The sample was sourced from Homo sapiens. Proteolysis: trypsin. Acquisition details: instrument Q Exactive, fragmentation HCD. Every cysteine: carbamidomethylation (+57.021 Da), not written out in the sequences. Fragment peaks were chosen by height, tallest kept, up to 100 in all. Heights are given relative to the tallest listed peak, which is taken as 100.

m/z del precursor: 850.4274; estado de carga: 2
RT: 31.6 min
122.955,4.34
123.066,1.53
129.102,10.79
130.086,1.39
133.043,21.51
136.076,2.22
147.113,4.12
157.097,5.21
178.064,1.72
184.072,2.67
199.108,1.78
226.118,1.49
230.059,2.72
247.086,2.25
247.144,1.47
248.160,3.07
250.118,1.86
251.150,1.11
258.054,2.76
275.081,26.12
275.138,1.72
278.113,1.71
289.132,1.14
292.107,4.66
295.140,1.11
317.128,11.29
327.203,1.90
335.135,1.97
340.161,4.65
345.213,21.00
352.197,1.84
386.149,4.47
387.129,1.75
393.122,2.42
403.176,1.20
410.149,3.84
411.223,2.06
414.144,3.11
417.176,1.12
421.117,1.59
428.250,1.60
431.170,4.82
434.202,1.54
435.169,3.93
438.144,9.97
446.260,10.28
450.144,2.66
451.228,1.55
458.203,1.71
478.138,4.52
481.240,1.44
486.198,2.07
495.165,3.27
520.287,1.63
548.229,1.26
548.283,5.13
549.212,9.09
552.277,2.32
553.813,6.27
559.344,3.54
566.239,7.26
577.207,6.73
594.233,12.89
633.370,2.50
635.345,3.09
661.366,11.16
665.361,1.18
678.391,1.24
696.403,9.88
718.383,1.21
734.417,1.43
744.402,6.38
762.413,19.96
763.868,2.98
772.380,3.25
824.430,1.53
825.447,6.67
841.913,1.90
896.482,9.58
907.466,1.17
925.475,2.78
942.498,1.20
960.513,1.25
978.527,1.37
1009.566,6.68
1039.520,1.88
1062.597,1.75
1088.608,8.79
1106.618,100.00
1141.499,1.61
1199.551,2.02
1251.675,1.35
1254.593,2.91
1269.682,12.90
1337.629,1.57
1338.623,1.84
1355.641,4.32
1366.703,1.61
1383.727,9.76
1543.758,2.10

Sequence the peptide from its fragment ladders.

Charge 2+ and m/z 850.4274 put the neutral mass of the precursor at 1698.840 Da.

y ladder (C-terminus first), start = water + proton (19.018):
y1 147.113: +128.095 = K
y2 248.160: +101.047 = T
y3 345.213: +97.053 = P
y4 446.260: +101.047 = T
y5 559.344: +113.084 = L/I
y6 696.403: +137.059 = H
y7 825.447: +129.044 = E
y8 896.482: +71.035 = A
y9 1009.566: +113.084 = L/I
y10 1106.618: +97.052 = P
y11 1269.682: +163.064 = Y
y12 1383.727: +114.045 = N
y13 1543.758: +160.031 = C(+57.02)
From the last y ion up to MH+: 156.09 = tentatively R, or G + V, order unknown

Start at 1.007 (a proton) and follow the b series from the N-terminus:
b ion 157.097: +156.090 = tentatively R, or G + V, order unknown
b ion 317.128: +160.031 = C(+57.02)
b ion 431.170: +114.042 = N
b ion 594.233: +163.063 = Y
b ion 1141.499: +547.266 = an unassigned stretch
b ion 1254.593: +113.094 = L/I
b ion 1355.641: +101.048 = T
MH+ minus water minus the last b ion: 326.20 = an unassigned stretch

Result: [156.090]CNYPLAEHLTPTK, incomplete where a mass is shown. Leu and Ile weigh the same, so both are written L.

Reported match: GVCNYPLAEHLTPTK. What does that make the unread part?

The gap of 156.090 is GV, calculated 156.090.
The whole peptide comes to 1698.840 Da, against 1698.840 measured.

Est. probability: 99%
Explained peaks: a2 129.102; y1-NH3 130.086; immonium C(cam) 133.043; immonium Y 136.076; y1 147.113; b2 157.097; int(TP) 199.108; int(CN-CO) 247.086; y2 248.160; int(NY-CO) 250.118; int(HL) 251.150; int(CN) 275.081; int(NY) 278.113; a3 289.132; b3 317.128; y3-H2O 327.203; y3 345.213; int(HLT) 352.197; a4 403.176; int(PLAE) 411.223; b4-NH3 414.144; y4-H2O 428.250; b4 431.170; int(CNY) 438.144; y4 446.260; int(LAEH) 451.228; int(EHLT) 481.240; int(PLAEH) 548.283; y10^2 553.813; y5 559.344; a5 566.239; b5-NH3 577.207; b5 594.233; y11^2 635.345; int(PLAEHL) 661.366; y6-H2O 678.391; y6 696.403; y13-NH3^2 763.868; y13^2 772.380; y7 825.447; parent-NH3^2 841.913; y8 896.482; y9 1009.566; y10-H2O 1088.608; y10 1106.618; b10 1141.499; y11-H2O 1251.675; b11 1254.593; y11 1269.682; b12-H2O 1337.629; b12-NH3 1338.623; b12 1355.641; y12-NH3 1366.703; y12 1383.727; y13 1543.758